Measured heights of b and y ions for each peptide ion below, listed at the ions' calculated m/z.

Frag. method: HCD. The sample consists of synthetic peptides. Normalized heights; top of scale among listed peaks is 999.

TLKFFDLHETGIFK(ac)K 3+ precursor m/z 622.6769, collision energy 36
1376.72 [20] <y(11)>
1229.65 [80] <y(10)>
1114.63 [30] <y(9)>
1002.54 [180] <b(8)>
1001.54 [270] <y(8)>
865.48 [360] <b(7)>
864.48 [519] <y(7)>
826.45 [90] <y(13)^2>
762.40 [230] <y(12)^2>
752.40 [120] <b(6)>
735.44 [549] <y(6)>
688.86 [170] <y(11)^2>
645.33 [90] <b(11)^2>
637.37 [50] <b(5)>
634.39 [300] <y(5)>
615.33 [110] <y(10)^2>
577.37 [90] <y(4)>
557.82 [160] <y(9)^2>
501.77 [240] <b(8)^2>
501.27 [410] <y(8)^2>
490.30 [210] <b(4)>
464.29 [649] <y(3)>
343.23 [50] <b(3)>
319.19 [30] <b(5)^2>
317.22 [999] <y(2)>
215.14 [240] <b(2)>
147.11 [440] <y(1)>

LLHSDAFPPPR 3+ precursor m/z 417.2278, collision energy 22
784.40 [260] <b(7)>
637.33 [480] <b(6)>
613.35 [10] <y(5)>
566.29 [40] <b(5)>
512.25 [20] <y(9)^2>
466.28 [999] <y(4)>
392.70 [30] <b(7)^2>
369.22 [390] <y(3)>
364.23 [20] <b(3)>
319.17 [20] <b(6)^2>
307.18 [20] <y(5)^2>
272.17 [30] <y(2)>
233.64 [589] <y(4)^2>
175.12 [30] <y(1)>

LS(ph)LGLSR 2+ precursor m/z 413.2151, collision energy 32
712.34 [50] <y(6)>
545.34 [380] <y(5)>
432.26 [999] <y(4)>
375.24 [100] <y(3)>
281.09 [60] <b(2)>
262.15 [150] <y(2)>
175.12 [170] <y(1)>

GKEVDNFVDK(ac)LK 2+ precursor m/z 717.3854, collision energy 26
1287.66 [180] <b(11)>
1248.65 [949] <y(10)>
1174.57 [150] <b(10)>
1119.60 [719] <y(9)>
1020.54 [999] <y(8)>
1004.47 [260] <b(9)>
905.51 [689] <y(7)>
889.44 [90] <b(8)>
791.47 [280] <y(6)>
790.37 [80] <b(7)>
688.87 [120] <y(11)^2>
644.40 [280] <y(5)>
643.30 [70] <b(6)>
624.83 [20] <y(10)^2>
587.79 [20] <b(10)^2>
545.33 [330] <y(4)>
529.26 [470] <b(5)>
430.30 [330] <y(3)>
414.23 [310] <b(4)>
315.17 [380] <b(3)>
260.20 [140] <y(2)>
186.12 [659] <b(2)>
147.11 [180] <y(1)>

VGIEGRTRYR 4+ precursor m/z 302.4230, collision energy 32
525.79 [19] <y(8)^2>
469.25 [389] <y(7)^2>
404.73 [204] <y(6)^2>
369.87 [999] <y(9)^3>
350.86 [240] <y(8)^3>
338.18 [222] <y(2)>
313.17 [111] <y(7)^3>
298.17 [92] <y(4)^2>
270.16 [407] <y(6)^3>
175.12 [351] <y(1)>
157.10 [19] <b(2)>

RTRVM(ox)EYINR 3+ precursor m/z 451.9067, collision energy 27
694.35 [470] <y(5)>
599.31 [789] <y(9)^2>
590.30 [999] <b(9)^2>
565.31 [789] <y(4)>
533.28 [529] <b(8)^2>
476.74 [500] <b(7)^2>
402.25 [649] <y(3)>
395.21 [370] <b(6)^2>
289.16 [390] <y(2)>
207.63 [120] <b(3)^2>
175.12 [829] <y(1)>

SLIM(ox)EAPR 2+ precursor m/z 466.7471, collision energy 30
732.37 [589] <y(6)>
619.29 [999] <y(5)>
472.25 [599] <y(4)>
423.23 [10] <y(7)^2>
366.69 [490] <y(6)^2>
343.21 [270] <y(3)>
314.21 [130] <b(3)>
310.15 [140] <y(5)^2>
272.17 [180] <y(2)>
201.12 [519] <b(2)>
175.12 [70] <y(1)>

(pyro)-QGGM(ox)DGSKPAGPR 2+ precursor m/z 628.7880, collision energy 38
884.46 [100] <y(9)>
769.43 [200] <y(8)>
712.41 [100] <y(7)>
625.38 [130] <y(6)>
545.17 [20] <b(6)>
497.28 [999] <y(5)>
488.14 [70] <b(5)>
442.73 [40] <y(9)^2>
400.23 [80] <y(4)>
385.22 [110] <y(8)^2>
373.12 [120] <b(4)>
329.19 [100] <y(3)>
313.19 [20] <y(6)^2>
272.17 [40] <y(2)>
175.12 [50] <y(1)>
169.06 [20] <b(2)>

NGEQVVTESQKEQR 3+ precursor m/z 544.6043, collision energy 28
1104.56 [60] <y(9)>
1005.50 [130] <y(8)>
904.45 [60] <y(7)>
775.41 [90] <y(6)>
759.38 [380] <y(13)^2>
730.87 [280] <y(12)^2>
688.37 [30] <y(5)>
666.35 [719] <y(11)^2>
602.32 [759] <y(10)^2>
560.32 [50] <y(4)>
552.79 [999] <y(9)^2>
528.24 [40] <b(5)>
503.25 [470] <y(8)^2>
452.73 [80] <y(7)^2>
432.22 [60] <y(3)>
429.17 [60] <b(4)>
388.21 [90] <y(6)^2>
303.18 [90] <y(2)>
301.11 [240] <b(3)>
175.12 [20] <y(1)>
172.07 [170] <b(2)>

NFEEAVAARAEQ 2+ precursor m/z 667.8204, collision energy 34
1188.56 [40] <b(11)>
1073.52 [559] <y(10)>
1059.52 [10] <b(10)>
988.48 [40] <b(9)>
944.48 [569] <y(9)>
815.44 [639] <y(8)>
744.40 [609] <y(7)>
690.31 [20] <b(6)>
645.33 [999] <y(6)>
591.24 [80] <b(5)>
574.29 [390] <y(5)>
520.20 [120] <b(4)>
503.26 [180] <y(4)>
391.16 [529] <b(3)>
347.16 [30] <y(3)>
276.12 [20] <y(2)>
262.12 [749] <b(2)>
147.08 [220] <y(1)>